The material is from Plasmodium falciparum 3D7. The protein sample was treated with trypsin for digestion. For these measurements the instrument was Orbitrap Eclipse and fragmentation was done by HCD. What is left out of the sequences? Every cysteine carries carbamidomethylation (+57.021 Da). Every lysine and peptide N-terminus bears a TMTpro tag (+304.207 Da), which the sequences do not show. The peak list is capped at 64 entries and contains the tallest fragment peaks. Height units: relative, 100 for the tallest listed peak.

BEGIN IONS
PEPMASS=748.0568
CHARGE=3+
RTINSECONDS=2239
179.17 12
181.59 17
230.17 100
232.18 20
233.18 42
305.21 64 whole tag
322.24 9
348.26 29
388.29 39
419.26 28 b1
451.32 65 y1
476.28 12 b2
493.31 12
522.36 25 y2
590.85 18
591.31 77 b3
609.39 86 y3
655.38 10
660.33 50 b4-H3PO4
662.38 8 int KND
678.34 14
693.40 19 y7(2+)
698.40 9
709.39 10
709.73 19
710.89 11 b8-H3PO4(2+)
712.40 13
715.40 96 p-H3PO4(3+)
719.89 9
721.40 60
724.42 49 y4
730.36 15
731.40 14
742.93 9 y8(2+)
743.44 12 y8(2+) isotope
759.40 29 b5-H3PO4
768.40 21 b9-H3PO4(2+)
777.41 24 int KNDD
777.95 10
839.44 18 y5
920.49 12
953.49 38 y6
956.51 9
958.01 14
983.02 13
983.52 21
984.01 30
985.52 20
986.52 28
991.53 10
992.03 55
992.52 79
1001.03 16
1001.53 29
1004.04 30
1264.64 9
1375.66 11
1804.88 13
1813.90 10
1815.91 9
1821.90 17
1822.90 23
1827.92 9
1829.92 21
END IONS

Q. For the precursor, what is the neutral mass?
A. The neutral mass is 2241.149 Da, from (m/z − 1.00728) × 3.

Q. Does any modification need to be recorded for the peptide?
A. Yes. The peptide carries the following: phosphorylation on S4.

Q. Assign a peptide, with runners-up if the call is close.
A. NGDS(ph)VKNDDSAK, 0.99

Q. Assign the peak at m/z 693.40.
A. The ion at m/z 693.40 is y7(2+), corresponding to the last 7 residues (KNDDSAK), charge 2+.

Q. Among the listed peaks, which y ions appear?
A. y1, y2, y3, y4, y5, y6, y7 and y8.